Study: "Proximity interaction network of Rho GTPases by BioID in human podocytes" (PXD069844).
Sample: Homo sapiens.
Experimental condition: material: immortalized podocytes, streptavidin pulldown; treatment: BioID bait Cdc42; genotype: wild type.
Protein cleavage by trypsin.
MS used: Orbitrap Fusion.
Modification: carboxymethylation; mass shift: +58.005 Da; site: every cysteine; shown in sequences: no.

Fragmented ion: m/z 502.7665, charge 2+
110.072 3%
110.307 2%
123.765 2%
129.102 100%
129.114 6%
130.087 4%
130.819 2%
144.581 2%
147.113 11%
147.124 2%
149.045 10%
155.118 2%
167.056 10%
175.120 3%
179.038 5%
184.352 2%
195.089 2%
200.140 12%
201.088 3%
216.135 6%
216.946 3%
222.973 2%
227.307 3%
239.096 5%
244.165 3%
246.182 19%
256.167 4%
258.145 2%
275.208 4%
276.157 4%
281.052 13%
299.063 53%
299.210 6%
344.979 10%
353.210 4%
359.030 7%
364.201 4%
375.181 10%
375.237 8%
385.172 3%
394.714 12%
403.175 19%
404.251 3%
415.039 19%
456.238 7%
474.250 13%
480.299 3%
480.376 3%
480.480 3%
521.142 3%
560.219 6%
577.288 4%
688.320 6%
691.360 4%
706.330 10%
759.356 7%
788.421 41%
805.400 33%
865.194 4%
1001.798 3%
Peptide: AKVETDDVK 99%
Elemental formula: C42H73N11O17; Precursor error: -0.1 ppm; Matched intensity: 38%; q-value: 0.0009; Protein match: CD2-associated protein (CD2AP, Q9Y5K6)
Interpreted peaks:
- y1-18, 129.102
- y1-17, 130.087
- y1, 147.113
- b2, 200.140
- y2, 246.182
- b3, 299.210
- y5, 577.288
- y6-18, 688.320
- y6, 706.330
- b7, 759.356
- y7, 805.400